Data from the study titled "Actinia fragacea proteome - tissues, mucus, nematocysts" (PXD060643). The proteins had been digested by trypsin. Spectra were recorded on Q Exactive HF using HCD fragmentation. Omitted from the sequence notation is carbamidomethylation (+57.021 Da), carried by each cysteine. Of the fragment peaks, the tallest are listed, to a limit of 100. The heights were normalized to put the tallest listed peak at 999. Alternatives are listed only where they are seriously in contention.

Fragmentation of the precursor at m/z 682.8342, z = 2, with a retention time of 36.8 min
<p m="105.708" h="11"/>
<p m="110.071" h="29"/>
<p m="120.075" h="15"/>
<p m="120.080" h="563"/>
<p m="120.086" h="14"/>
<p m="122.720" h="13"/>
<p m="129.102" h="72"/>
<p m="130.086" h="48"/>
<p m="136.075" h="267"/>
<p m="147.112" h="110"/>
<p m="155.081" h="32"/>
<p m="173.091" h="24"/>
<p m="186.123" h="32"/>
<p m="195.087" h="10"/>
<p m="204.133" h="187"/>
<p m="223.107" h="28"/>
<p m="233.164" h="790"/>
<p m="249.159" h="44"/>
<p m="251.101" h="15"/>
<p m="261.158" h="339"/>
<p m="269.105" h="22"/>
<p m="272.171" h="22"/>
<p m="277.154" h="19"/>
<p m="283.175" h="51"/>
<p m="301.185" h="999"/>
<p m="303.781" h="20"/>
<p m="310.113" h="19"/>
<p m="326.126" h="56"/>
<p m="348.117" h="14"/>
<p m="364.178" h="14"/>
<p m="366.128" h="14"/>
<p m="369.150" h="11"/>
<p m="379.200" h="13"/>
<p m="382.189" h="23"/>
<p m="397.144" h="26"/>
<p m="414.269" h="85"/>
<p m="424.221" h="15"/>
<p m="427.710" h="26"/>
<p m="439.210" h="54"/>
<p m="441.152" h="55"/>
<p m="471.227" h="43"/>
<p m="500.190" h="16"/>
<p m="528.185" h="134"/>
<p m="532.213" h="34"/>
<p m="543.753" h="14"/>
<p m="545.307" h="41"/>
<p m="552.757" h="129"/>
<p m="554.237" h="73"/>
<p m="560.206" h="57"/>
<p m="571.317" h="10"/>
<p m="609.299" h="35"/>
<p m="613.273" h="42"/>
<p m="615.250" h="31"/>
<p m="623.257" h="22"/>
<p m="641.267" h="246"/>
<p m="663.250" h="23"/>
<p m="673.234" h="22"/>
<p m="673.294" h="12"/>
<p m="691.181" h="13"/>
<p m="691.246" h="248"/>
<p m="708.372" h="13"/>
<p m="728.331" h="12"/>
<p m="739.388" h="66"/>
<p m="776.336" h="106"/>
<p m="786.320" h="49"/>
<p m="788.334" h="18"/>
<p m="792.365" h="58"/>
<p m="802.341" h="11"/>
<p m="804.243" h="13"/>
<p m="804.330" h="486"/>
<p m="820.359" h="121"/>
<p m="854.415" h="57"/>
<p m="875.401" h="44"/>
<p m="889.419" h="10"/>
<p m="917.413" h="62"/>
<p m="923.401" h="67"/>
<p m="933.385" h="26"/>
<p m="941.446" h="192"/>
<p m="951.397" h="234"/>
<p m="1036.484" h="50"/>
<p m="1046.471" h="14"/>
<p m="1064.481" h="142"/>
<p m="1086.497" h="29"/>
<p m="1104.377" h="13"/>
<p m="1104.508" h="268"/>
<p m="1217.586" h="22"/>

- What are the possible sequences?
  FLYSDGHMIPGK [near certain, 99%]

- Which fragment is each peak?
  110.071 = H immonium, 120.080 = F immonium, 129.102 = y1-H2O, 130.086 = y1-NH3, 136.075 = Y immonium, 147.112 = y1, 155.081 = PG internal, 186.123 = y2-H2O, 195.087 = GH internal, 204.133 = y2, 223.107 = YS-CO internal, 233.164 = a2, 249.159 = LY-CO internal, 251.101 = YS internal, 261.158 = b2, 269.105 = HM internal, 277.154 = LY internal, 283.175 = y3-H2O, 301.185 = y3, 310.113 = DGH internal, 326.126 = GHM internal, 348.117 = YSD-H2O internal, 366.128 = YSD internal, 382.189 = HMI internal, 397.144 = SDGH internal, 414.269 = y4, 424.221 = b3, 427.710 = y8^2+, 439.210 = GHMI internal, 441.152 = DGHM internal, 471.227 = y9^2+, 543.753 = y10-H2O^2+, 545.307 = y5, 552.757 = y10^2+, 609.299 = y11^2+, 739.388 = y7, 792.365 = a7, 802.341 = b7-H2O, 820.359 = b7, 854.415 = y8, 923.401 = a8, 933.385 = b8-H2O, 941.446 = y9, 951.397 = b8, 1036.484 = a9, 1046.471 = b9-H2O, 1064.481 = b9, 1086.497 = y10-H2O, 1104.508 = y10, 1217.586 = y11